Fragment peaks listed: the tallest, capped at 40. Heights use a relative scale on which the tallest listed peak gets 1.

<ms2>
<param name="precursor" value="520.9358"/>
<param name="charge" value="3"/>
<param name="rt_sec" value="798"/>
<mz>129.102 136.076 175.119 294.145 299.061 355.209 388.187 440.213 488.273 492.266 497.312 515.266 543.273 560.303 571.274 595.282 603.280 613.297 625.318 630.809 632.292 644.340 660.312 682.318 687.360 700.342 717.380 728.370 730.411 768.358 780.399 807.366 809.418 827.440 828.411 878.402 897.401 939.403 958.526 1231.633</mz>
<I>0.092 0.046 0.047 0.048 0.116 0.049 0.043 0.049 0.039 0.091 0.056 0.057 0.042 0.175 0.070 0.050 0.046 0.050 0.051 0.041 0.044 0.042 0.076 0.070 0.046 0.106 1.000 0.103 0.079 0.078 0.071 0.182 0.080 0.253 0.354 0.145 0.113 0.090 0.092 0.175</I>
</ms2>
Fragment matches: {"717.380": "y6+", "828.411": "y7-NH3+", "700.342": "y6-NH3+", "129.102": "y1-H2O+", "958.526": "y8+", "492.266": "y4+", "571.274": "PQHHA internal", "515.266": "parent-NH3+++", "625.318": "y10++", "595.282": "b10-NH3++", "355.209": "y3+", "440.213": "b4+", "294.145": "b3-H2O+", "136.076": "Imm-Y", "603.280": "b5+"}
Best candidate: [-17.0265]-QTVQYIQPQHHAK, 99%
Formula: C70H105N21O20 | Precursor error: +0.7 ppm | Cleavages seen: 6 of 12 | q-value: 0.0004 | From protein: RNA cytidine acetyltransferase (CHLRE_03g192850v5, A0A2K3DYI2) | Position in protein: 369-381 | Protein's organism: Chlamydomonas reinhardtii | Neutral mass: 1559.786 Da | Stretches of unproven order: Q1-V3, I6-Q7, P8-Q9, H11-K13

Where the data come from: The origin of the sample is Chlamydomonas reinhardtii. Protein digestion was performed with trypsin. The spectra were recorded on Q Exactive HF.